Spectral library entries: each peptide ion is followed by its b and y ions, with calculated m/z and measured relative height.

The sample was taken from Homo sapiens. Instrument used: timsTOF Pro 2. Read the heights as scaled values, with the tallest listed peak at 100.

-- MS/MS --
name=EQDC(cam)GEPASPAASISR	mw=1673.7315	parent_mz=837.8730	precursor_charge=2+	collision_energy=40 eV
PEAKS
262.151 (77) [y2]
533.304 (61) [y5]
701.394 (16) [y7]
719.230 (100) [b6]
788.426 (58) [y8]
887.320 (36) [b8]
956.516 (67) [y10]
1142.580 (36) [y12]

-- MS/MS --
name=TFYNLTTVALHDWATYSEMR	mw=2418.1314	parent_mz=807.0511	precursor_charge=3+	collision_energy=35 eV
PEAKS
249.123 (40) [b2]
412.187 (32) [b3]
522.234 (71) [y4]
526.230 (20) [b4]
639.314 (26) [b5]
648.277 (78) [y10^2+]
685.297 (48) [y5]
740.338 (34) [y12^2+]
740.361 (63) [b6]
786.345 (39) [y6]
789.872 (39) [y13^2+]
817.404 (57) [b14^2+]
840.396 (51) [y14^2+]
841.409 (36) [b7]
890.920 (56) [y15^2+]
947.462 (37) [y16^2+]
949.460 (42) [b16^2+]
1004.483 (100) [y17^2+]
1043.462 (22) [y8]
1086.015 (62) [y18^2+]
1158.488 (30) [y9]
1295.547 (33) [y10]
1408.631 (34) [y11]

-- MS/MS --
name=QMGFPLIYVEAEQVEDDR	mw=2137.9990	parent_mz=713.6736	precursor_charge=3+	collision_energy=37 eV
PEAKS
290.146 (50) [y2]
464.196 (34) [b4]
534.215 (37) [y4]
633.284 (57) [y5]
674.333 (88) [b6]
676.802 (46) [y11^2+]
761.342 (100) [y6]
787.417 (22) [b7]
838.412 (17) [y14^2+]
890.385 (31) [y7]
950.480 (18) [b8]
961.422 (65) [y8]
1049.549 (39) [b9]
1090.465 (25) [y9]
1189.533 (17) [y10]
1352.596 (10) [y11]

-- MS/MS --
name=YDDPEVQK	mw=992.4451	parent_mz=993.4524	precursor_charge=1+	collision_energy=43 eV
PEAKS
491.177 (100) [b4]
600.335 (38) [y5]
715.362 (76) [y6]
719.288 (61) [b6]
847.347 (96) [b7]

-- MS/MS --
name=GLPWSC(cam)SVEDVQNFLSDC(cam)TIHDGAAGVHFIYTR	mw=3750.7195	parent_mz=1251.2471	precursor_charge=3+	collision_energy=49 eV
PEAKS
268.166 (75) [b3]
454.245 (100) [b4]
541.277 (42) [b5]
552.314 (49) [y4]
699.382 (19) [y5]
701.308 (34) [b6]
722.360 (39) [y13^2+]
788.340 (33) [b7]
887.408 (22) [b8]
909.441 (43) [y16^2+]
1010.471 (67) [y18^2+]
1016.451 (33) [b9]
1063.568 (4) [y9]
1067.013 (36) [y19^2+]
1191.627 (5) [y11]
1197.568 (44) [y21^2+]
1230.546 (9) [b11]
1261.598 (5) [y22^2+]
1368.645 (35) [y24^2+]
1433.167 (26) [y25^2+]

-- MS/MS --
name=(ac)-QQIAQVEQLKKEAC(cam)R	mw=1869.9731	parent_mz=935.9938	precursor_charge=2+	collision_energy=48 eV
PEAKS
335.150 (38) [y2]
412.219 (28) [b3]
483.256 (60) [b4]
611.315 (100) [b5]
710.383 (76) [b6]
791.419 (23) [y6]
839.426 (48) [b7]
904.503 (37) [y7]
1032.562 (24) [y8]
1161.604 (20) [y9]
1260.673 (34) [y10]
1388.731 (32) [y11]

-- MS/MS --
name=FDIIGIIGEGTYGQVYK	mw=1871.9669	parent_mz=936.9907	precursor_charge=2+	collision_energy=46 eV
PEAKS
263.103 (49) [b2]
376.187 (59) [b3]
409.245 (72) [y3]
489.271 (45) [b4]
537.303 (55) [y4]
546.292 (100) [b5]
594.325 (70) [y5]
659.376 (82) [b6]
757.388 (50) [y6]
772.460 (6) [b7]
858.436 (32) [y7]
915.457 (45) [y8]
958.524 (23) [b9]
1044.500 (17) [y9]
1101.521 (53) [y10]
1214.605 (49) [y11]
1384.711 (36) [y13]

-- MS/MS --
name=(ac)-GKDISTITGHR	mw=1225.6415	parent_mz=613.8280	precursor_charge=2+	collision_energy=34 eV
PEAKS
228.134 (65) [b2]
343.161 (58) [b3]
470.247 (86) [y4]
543.277 (51) [b5]
583.331 (60) [y5]
644.325 (35) [b6]
684.379 (88) [y6]
771.411 (100) [y7]
884.495 (64) [y8]
999.522 (39) [y9]

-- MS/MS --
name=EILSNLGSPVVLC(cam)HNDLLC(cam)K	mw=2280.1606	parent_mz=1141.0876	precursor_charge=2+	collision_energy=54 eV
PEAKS
243.134 (100) [b2]
420.228 (67) [y3]
533.312 (52) [y4]
557.293 (37) [b5]
670.377 (52) [b6]
762.381 (57) [y6]
899.440 (44) [y7]
911.483 (35) [b9]
1059.471 (54) [y8]
1109.620 (34) [b11]
1172.555 (17) [y9]
1271.624 (22) [y10]
1370.692 (19) [y11]
1382.735 (20) [b13]
1467.745 (13) [y12]
1554.777 (33) [y13]

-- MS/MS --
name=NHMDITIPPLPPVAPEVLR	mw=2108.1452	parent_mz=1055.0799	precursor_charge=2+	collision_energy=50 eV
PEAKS
383.150 (69) [b3]
498.177 (66) [b4]
611.261 (55) [b5]
613.367 (35) [y5]
712.308 (60) [b6]
825.392 (51) [b7]
922.445 (100) [b8]
977.578 (63) [y9]
1284.767 (65) [y12]